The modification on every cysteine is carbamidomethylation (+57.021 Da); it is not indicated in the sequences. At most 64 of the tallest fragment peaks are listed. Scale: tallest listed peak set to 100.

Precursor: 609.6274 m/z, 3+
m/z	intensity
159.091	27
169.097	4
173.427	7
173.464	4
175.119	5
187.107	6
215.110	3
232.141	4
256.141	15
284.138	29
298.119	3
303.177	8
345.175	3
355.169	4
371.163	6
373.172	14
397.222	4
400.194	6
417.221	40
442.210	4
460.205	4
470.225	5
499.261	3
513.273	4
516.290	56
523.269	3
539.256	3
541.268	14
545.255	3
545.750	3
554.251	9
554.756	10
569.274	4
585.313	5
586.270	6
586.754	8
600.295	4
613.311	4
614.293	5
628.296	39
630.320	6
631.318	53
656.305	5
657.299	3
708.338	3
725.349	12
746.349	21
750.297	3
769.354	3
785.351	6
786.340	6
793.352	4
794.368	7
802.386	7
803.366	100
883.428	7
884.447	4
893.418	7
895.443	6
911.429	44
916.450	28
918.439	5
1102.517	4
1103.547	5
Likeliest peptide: KEDPASPWLGDN[Deamidated]VNAGR - 0.99
Elemental formula: C78H119N23O28; Calculated monoisotopic mass: 1825.8595 Da; Backbone bonds with an ion: 14 of 16; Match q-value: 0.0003; Protein match: Major outer membrane protein (HMPREF0397_1003, D5RCR8); Location: 77-93; Taxon: Fusobacterium nucleatum
Peak labels:
159.091	27	immonium W
169.097	4	internal PA
173.427	7	?
173.464	4	?
175.119	5	y1
187.107	6	?
215.110	3	?
232.141	4	y2
256.141	15	?
284.138	29	internal PW
298.119	3	?
303.177	8	y3
345.175	3	a3
355.169	4	?
371.163	6	?
373.172	14	b3
397.222	4	internal PWL
400.194	6	y4-17
417.221	40	y4
442.210	4	internal ASPW
460.205	4	?
470.225	5	b4
499.261	3	y5-17
513.273	4	?
516.290	56	y5
523.269	3	?
539.256	3	?
541.268	14	b5
545.255	3	?
545.750	3	?
554.251	9	?
554.756	10	?
569.274	4	internal PWLGD
585.313	5	?
586.270	6	?
586.754	8	?
600.295	4	y11^2+
613.311	4	?
614.293	5	y6-17
628.296	39	b6
630.320	6	?
631.318	53	y6
656.305	5	?
657.299	3	?
708.338	3	?
725.349	12	b7
746.349	21	y7
750.297	3	?
769.354	3	?
785.351	6	y8-18
786.340	6	y8-17
793.352	4	?
794.368	7	?
802.386	7	?
803.366	100	y8
883.428	7	a8
884.447	4	?
893.418	7	b8-18
895.443	6	?
911.429	44	b8
916.450	28	y9
918.439	5	?
1102.517	4	?
1103.547	5	?

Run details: The sample is from Fusobacterium nucleatum subsp. nucleatum ATCC 23726. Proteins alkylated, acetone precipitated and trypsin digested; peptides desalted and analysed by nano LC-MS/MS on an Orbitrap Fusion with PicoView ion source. Conditions of this sample: strain: ATCC 23726. Digestion enzyme: trypsin. Peptides were fragmented with HCD and the spectra were recorded on Orbitrap Fusion.